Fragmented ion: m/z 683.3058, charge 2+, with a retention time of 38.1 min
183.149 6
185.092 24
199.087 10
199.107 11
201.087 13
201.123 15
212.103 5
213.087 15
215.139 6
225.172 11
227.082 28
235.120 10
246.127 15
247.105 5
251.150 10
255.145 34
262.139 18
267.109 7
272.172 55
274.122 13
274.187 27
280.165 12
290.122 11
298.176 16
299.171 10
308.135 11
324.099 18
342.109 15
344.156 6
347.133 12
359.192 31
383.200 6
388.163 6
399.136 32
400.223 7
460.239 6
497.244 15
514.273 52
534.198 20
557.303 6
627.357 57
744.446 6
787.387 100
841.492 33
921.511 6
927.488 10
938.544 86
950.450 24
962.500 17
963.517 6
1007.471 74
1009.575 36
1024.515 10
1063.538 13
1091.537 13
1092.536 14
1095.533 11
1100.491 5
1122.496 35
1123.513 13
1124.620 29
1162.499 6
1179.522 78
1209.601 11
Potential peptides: {"WGDGYC[Carbamidomethyl]INQPR": 0.99}
Chemical formula: C59H84N18O18S; Explained intensity: 45%; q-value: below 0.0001
Labelled peaks: int(C[Carbamidomethyl]I-CO) (246.127), y2-NH3 (255.145), y2 (272.172), int(C[Carbamidomethyl]I) (274.122), int(YC[Carbamidomethyl]) (324.099), y3-NH3 (383.200), int(C[Carbamidomethyl]IN) (388.163), y4-NH3 (497.244), y4 (514.273), y5 (627.357), y6 (787.387), y7 (950.450), y8 (1007.471), y9 (1122.496), y10-NH3 (1162.499), y10 (1179.522)

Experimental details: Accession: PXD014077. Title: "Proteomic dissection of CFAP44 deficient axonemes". The material is from Leishmania mexicana MHOM/GT/2001/U1103. The protease used was trypsin. The peptide ions were fragmented by HCD; the mass spectrometer was Q Exactive.